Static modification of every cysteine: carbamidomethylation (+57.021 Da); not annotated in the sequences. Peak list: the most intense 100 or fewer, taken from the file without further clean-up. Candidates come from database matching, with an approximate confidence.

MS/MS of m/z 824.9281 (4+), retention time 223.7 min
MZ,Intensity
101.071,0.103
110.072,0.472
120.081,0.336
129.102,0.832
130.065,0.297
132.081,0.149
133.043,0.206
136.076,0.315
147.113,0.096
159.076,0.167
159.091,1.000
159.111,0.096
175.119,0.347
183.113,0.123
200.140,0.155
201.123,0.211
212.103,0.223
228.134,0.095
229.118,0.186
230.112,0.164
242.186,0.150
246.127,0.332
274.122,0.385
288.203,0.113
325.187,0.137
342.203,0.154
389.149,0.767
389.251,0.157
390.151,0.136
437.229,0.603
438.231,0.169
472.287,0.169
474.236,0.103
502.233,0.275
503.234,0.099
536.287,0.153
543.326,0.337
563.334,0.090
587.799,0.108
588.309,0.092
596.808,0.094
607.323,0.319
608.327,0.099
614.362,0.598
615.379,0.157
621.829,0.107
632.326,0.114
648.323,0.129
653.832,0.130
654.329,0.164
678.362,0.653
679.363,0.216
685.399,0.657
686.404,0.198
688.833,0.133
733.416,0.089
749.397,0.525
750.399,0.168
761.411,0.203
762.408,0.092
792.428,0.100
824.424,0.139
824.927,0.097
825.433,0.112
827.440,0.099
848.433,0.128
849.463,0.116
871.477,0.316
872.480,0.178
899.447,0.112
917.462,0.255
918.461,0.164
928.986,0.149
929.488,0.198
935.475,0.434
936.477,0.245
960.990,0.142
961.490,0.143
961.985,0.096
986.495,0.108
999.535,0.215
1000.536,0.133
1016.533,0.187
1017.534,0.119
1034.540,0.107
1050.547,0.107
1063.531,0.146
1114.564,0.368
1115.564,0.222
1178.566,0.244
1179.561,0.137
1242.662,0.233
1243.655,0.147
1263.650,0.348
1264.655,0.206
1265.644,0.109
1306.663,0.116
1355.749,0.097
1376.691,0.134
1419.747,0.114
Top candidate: IWHPNISSVTGAICLDILKDQWAAAM(+15.99)TLR (confident)
PTMs: oxidation on M26
Precursor mass error: -0.4 ppm
Matched intensity: 74%
Source protein: Ubiquitin-conjugating enzyme E2 K (UBE2K, P61086)
Protein positions: 79-107
Precursor neutral mass: 3295.683 Da
Residues whose order the peaks leave open: I1-H3, P4-N5, T10-G11, C14-I17, Q21-W22
Fragment ions: 101.071 imm. Q, 110.072 imm. H, 133.043 imm. C(cam), 159.091 imm. W, 175.119 y1, 212.103 int TGA-H2O, 230.112 int TGA, 288.203 y2, 325.187 int PNI, 342.203 int LDI, 389.149 int CLD, 389.251 y3, 390.151 int CLD M+1, 437.229 b3, 438.231 b3 M+1, 472.287 y4-CH4SO, 502.233 int ICLD, 503.234 int ICLD M+1, 536.287 y4, 543.326 y5-CH4SO, 587.799 b11-H2O 2+, 596.808 b11 2+, 607.323 y5, 608.327 y5 M+1, 614.362 y6-CH4SO, 621.829 y11-CH4SO 2+, 632.326 b12 2+, 648.323 b5, 653.832 y11 2+, 654.329 y11 2+ M+1, 678.362 y6, 679.363 y6 M+1, 685.399 y7-CH4SO, 686.404 y7-CH4SO M+1, 733.416 a6, 749.397 y7, 750.399 y7 M+1, 761.411 b6, 762.408 b6 M+1, 824.927 p 4+, 848.433 b7, 871.477 y8-CH4SO, 872.480 y8-CH4SO M+1, 917.462 b8-H2O, 918.461 b8-H2O M+1, 928.986 y16-CH4SO 2+, 929.488 y16-CH4SO 2+ M+1, 935.475 b8, 936.477 b8 M+1, 960.990 y16 2+, 961.490 y16 2+ M+1, 961.985 y16 2+ M+2, 999.535 y9-CH4SO, 1000.536 y9-CH4SO M+1, 1016.533 b9-H2O, 1017.534 b9-H2O M+1, 1034.540 b9, 1063.531 y9, 1114.564 y10-CH4SO, 1115.564 y10-CH4SO M+1, 1178.566 y10, 1179.561 y10 M+1, 1242.662 y11-CH4SO, 1243.655 y11-CH4SO M+1, 1263.650 b12, 1264.655 b12 M+1, 1306.663 y11, 1355.749 y12-CH4SO, 1419.747 y12

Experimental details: The sample was sourced from Homo sapiens. Recorded for this sample: material: primary fibroblasts; treatment: untreated control; extract: cytoplasmic fraction; method: LC-MS/MS data-dependent, Q Exactive, label-free. Digested with trypsin. MS/MS fragmentation: HCD.